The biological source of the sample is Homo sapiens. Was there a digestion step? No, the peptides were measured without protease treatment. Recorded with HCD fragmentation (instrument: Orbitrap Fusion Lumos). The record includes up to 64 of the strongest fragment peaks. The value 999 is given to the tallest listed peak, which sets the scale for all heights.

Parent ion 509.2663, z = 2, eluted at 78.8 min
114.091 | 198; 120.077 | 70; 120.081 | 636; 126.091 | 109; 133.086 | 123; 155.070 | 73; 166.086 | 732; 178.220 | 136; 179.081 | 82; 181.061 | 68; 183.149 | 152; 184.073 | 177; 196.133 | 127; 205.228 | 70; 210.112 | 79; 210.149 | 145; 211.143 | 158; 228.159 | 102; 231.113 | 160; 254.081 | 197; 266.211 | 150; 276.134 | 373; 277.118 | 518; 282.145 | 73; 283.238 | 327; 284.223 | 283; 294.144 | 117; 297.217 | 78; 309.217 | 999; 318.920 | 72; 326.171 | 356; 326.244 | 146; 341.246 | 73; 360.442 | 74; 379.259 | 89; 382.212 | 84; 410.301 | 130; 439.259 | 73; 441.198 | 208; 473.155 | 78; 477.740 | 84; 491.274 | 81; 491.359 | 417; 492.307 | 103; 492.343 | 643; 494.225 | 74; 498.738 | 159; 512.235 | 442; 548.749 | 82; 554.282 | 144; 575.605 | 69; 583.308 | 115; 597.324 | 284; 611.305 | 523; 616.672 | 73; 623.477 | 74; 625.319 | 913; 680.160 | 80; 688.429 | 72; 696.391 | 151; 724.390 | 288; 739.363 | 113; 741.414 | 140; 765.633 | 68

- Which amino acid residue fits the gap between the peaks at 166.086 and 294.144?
  Between the peaks lies a gap of 128.058, matching glutamine (Q), for which the residue mass is 128.059.

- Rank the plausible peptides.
  IPLDDAVQF
P(correct): 0.99

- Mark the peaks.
  166.086 y(1); 294.144 y(2); 211.143 b(2); 439.259 b(4); 554.282 b(5); 625.319 b(6); 724.390 b(7); 276.134 y(2)-H2O; 277.118 y(2)-NH3; 183.149 a(2); 597.324 a(6); 696.391 a(7); 326.171 internal PLD; 441.198 internal PLDD; 512.235 internal PLDDA; 611.305 internal PLDDAV; 120.081 immonium F

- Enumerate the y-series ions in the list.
  y1 and y2.

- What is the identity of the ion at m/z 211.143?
  m/z 211.143 is labelled b(2), which refers to the first 2 residues (IP), charge 1+.

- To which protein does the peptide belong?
  Glutaminase liver isoform, mitochondrial (GLS2, Q9UI32), residues 555 to 563.